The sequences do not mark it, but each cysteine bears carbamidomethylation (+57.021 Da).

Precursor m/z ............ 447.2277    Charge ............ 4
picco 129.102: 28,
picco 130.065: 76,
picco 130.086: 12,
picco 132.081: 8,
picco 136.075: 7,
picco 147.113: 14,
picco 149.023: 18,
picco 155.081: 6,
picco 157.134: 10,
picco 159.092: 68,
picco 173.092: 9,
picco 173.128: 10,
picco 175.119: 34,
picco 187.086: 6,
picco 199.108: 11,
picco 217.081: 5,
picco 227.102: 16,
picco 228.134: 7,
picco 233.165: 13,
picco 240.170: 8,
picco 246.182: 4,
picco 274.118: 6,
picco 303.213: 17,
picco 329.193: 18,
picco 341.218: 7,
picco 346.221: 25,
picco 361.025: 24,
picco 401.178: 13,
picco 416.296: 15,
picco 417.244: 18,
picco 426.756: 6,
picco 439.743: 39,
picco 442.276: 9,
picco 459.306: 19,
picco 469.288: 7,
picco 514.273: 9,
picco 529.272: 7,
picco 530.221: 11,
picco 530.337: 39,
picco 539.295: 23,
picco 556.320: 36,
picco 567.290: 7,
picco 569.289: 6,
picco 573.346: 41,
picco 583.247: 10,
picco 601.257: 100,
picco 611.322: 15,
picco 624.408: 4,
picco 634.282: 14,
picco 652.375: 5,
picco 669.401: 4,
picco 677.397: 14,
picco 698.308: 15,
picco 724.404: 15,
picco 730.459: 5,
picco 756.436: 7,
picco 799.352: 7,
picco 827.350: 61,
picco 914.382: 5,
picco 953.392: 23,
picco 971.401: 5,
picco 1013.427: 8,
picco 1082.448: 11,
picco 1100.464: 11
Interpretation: AEREDPEWSLNIK(+43.01)R, probability 90%
Modified residues: carbamylation on K13 | Precursor mass error: +0.6 ppm | Protein match: Vitellogenin (NEMVEDRAFT_v1g205229, A7S177) | Residues: 192-205 | Organism: Nematostella vectensis
Fragment ions: 175.119 (y1) | 346.221 (y2) | 459.306 (y3) | 573.346 (y4) | 529.272 (y12^3+) | 601.257 (b5) | 698.308 (b6) | 827.350 (b7) | 1013.427 (b8) | 1100.464 (b9) | 442.276 (y3-NH3) | 556.320 (y4-NH3) | 669.401 (y5-NH3) | 756.436 (y6-NH3) | 583.247 (b5-H2O) | 1082.448 (b9-H2O) | 173.092 (a2) | 329.193 (a3) | 799.352 (a7) | 199.108 (int(PE-CO)) | 227.102 (int(PE)) | 228.134 (int(LN)) | 274.118 (int(WS)) | 341.218 (int(LNI)) | 401.178 (int(RED)) | 530.221 (int(ERED)) | 159.092 (imm W)

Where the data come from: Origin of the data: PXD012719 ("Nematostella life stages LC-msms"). The sample was taken from Nematostella vectensis. Protease used: trypsin. The mass spectrometer was Q Exactive. Note that fragments of known charge are reported as if singly charged.